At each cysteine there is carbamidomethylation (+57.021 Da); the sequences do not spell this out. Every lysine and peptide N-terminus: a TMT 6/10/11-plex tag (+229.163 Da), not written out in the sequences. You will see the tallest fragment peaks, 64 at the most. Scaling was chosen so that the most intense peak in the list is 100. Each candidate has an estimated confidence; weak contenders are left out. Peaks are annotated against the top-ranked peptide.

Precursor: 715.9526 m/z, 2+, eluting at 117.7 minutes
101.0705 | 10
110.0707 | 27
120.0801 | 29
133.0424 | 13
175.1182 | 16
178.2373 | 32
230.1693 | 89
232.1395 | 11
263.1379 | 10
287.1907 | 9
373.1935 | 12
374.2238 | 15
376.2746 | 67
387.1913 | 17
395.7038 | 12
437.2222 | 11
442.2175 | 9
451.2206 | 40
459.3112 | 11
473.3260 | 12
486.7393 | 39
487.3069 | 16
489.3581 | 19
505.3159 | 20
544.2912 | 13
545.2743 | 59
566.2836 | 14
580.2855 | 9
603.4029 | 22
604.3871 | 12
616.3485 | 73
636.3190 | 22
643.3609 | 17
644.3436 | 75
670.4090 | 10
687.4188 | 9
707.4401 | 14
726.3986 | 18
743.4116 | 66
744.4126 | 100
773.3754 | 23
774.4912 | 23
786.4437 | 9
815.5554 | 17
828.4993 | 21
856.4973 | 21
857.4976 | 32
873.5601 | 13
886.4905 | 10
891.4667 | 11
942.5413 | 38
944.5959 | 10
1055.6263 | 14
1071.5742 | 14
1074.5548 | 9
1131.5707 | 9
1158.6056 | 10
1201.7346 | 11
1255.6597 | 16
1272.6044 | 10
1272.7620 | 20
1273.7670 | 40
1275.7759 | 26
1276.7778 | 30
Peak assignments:
376.2746  y1+
489.3581  y2+
603.4029  y3+
815.5554  y5+
944.5959  y6+
287.1907  b1+
374.2238  b2+
487.3069  b3+
616.3485  b4+
828.4993  b6+
942.5413  b7+
1055.6263  b8+
459.3112  a3+
707.4401  parent-NH3++
230.1693  intact tag
Candidates:
1. GSLEVLNLK (confidence 0.99)
Mods: only the fixed ones
Elemental formula: C59[13C]8H117N13[15N]2O18
Calculated mass: 1429.8910 Da
Mass error: -0.3 ppm
Bonds covered: 7 of 8
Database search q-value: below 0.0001
Protein: Ribosome maturation protein SBDS (SBDS, A0ABI7XM75)
Protein positions: 232-240
Organism: Felis catus
Measured neutral mass: 1429.891 Da
Residues whose order the peaks leave open: V5-L6

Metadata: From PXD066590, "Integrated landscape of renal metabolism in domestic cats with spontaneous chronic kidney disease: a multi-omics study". Sample from Felis catus. Recorded for this sample: material: kidney cortex. Digestion enzyme: trypsin. Measurements were performed with Orbitrap Fusion Lumos as the instrument.